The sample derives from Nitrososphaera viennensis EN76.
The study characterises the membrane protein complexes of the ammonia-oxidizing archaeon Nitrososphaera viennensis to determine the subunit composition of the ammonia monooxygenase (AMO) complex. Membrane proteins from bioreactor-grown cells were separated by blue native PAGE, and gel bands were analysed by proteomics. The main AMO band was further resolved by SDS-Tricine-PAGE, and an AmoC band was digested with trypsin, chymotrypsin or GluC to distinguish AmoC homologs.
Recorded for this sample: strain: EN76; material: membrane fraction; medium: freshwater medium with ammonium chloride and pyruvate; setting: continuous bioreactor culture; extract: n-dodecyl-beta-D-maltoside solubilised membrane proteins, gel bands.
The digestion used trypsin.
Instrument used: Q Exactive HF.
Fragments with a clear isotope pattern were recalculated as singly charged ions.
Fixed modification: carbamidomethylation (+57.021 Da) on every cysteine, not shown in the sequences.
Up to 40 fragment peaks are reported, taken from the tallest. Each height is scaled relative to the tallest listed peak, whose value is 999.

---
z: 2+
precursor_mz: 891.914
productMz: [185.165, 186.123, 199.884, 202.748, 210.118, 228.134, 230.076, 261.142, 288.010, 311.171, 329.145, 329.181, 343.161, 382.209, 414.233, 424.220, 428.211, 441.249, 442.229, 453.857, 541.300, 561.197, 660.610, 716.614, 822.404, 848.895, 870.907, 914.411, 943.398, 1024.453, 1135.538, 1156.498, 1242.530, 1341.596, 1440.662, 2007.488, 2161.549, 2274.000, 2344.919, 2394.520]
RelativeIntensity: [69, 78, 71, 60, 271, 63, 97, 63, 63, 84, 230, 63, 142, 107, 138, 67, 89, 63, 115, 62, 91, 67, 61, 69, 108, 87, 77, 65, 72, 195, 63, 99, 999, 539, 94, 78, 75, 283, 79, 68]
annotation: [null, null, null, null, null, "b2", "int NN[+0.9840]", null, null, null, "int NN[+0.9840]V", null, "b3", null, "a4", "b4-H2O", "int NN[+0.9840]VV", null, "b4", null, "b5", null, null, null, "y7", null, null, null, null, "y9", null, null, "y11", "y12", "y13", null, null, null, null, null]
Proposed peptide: INN[+0.9840]VVSMSDGDQVEFK (prob. 0.80); or IN[+0.9840]NVVSMSDGDQVEFK (prob. 0.05)
The site of the modification is ambiguous.
Source protein: Uncharacterized protein (NVIE_016740, A0A060HS03) | Neutral mass: 1781.813 Da